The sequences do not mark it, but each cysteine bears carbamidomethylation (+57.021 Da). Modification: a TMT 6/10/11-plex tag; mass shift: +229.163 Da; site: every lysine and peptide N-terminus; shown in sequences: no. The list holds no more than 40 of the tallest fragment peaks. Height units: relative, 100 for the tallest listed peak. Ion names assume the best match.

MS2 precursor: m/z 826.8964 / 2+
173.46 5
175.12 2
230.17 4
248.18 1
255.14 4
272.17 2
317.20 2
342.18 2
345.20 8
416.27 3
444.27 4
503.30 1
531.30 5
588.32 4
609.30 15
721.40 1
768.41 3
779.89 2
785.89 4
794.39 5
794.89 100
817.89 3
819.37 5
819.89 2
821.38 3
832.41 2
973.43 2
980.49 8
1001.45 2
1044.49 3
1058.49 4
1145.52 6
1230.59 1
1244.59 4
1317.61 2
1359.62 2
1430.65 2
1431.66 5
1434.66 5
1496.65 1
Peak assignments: 175.12 (y1 +R), 272.17 (y2 +P), 609.30 (y5 +SYS), 821.38 (y7 +PD), 345.20 (b1 +D), 444.27 (b2 +V), 531.30 (b3 +S), 588.32 (b4 +G), 832.41 (b6 +PM[Oxidation]), 1044.49 (b8 +PD), 255.14 (y2-NH3), 342.18 (y3-NH3), 1058.49 (y10-CH4SO), 1145.52 (y11-CH4SO), 1244.59 (y12-CH4SO), 768.41 (b6-CH4SO), 980.49 (b8-CH4SO), 1230.59 (b10-CH4SO), 1317.61 (b11-CH4SO), 317.20 (a1), 416.27 (a2), 503.30 (a3), 794.89 (prec-CH4SO²⁺), 817.89 (prec-H2O²⁺), 230.17 (tag ion)
Sequences that fit: {"DVSGPM[Oxidation]PDSYSPR": "99%"}
PTMs: oxidation on M6 | Molecular formula: C67[13C]4H110N17[15N]O25S | Explained intensity: 81% | Cleavages seen: 8 of 12 | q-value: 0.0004 | Source protein: Valine--tRNA ligase (VARS1, P26640) | Location: 291-303 | Organism: Homo sapiens | Neutral mass: 1651.778 Da | Stretches of unproven order: P5-M6, P7-D8, S9-S11

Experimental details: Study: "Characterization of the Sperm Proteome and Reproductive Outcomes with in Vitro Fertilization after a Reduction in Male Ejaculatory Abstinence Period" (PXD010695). Organism of origin: Homo sapiens. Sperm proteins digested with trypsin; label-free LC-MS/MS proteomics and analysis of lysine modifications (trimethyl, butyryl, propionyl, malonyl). Conditions of this sample: material: sperm from semen; clinical group: normal. The digestion used trypsin. The mass spectrometer used was Orbitrap Fusion, with HCD as the fragmentation method.